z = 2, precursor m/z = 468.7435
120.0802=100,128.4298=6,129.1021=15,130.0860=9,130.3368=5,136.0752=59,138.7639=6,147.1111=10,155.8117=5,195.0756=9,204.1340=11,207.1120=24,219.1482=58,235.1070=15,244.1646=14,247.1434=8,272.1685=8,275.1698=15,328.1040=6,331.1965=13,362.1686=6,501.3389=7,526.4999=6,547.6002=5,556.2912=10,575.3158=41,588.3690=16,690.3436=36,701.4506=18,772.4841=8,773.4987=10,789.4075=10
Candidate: FVDPFSPK
Estimated probability: 99%
Monoisotopic mass: 935.4753 Da
Precursor error: -3.0 ppm
Intensity explained: 63%
Bond coverage: 6 of 7
Protein: ANK_REP_REGION domain-containing protein (nrde-4, H2KYL3)
Protein positions: 647-654
Taxon: Caenorhabditis elegans
Order not shown by the fragments: P4-F5
Ion assignments: 120.0802: Imm-F, 129.1021: y1-H2O, 130.0860: y1-NH3, 147.1111: y1, 207.1120: FS-CO internal, 219.1482: a2, 235.1070: FS internal, 244.1646: y2, 247.1434: b2, 331.1965: y3, 362.1686: b3, 575.3158: y5, 690.3436: y6, 789.4075: y7

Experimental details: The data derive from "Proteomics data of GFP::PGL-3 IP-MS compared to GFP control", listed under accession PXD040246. Sample organism: Caenorhabditis elegans. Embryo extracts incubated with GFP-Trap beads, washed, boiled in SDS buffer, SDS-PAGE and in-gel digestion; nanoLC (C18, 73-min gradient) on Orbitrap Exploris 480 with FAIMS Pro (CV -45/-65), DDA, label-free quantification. Sample details: material: embryos; treatment: heat stress (26 °C); extract: GFP-Trap immunoprecipitation. Digested with trypsin. Instrument: Orbitrap Exploris 480, HCD.